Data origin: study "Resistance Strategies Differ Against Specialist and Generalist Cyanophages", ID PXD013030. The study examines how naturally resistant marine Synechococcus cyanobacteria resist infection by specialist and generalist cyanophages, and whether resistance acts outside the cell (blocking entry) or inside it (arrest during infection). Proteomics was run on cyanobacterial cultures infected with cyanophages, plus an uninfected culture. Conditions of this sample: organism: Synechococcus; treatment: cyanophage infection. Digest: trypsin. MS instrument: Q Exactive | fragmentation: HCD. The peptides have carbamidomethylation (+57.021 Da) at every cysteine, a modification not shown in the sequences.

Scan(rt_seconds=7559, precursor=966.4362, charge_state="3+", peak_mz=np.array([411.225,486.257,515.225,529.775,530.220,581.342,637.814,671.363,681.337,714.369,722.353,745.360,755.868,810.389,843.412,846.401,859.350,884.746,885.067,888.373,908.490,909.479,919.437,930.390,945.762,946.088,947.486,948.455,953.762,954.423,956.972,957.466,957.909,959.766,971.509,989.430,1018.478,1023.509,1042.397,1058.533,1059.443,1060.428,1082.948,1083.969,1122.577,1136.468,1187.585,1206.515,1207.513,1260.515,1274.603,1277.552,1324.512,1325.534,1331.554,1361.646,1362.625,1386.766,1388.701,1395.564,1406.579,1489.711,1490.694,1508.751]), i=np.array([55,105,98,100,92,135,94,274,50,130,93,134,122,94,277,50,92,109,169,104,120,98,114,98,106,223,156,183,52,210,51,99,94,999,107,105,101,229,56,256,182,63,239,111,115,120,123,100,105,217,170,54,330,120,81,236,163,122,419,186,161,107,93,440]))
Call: QDRDSGAEAEFAEQSSESKEH[Oxidation]AGLFR (confidence 30%)
Assignments: b20-NH3^2 = 1082.948; b12-NH3 = 1260.515; b10 = 1059.443; b13 = 1406.579; b11 isotope = 1207.513; b11 = 1206.515; b4 = 515.225; b9 = 930.390; b10^2 = 530.220; b8 = 859.350; b10-NH3 = 1042.397; b12 = 1277.552; y15^2 = 846.401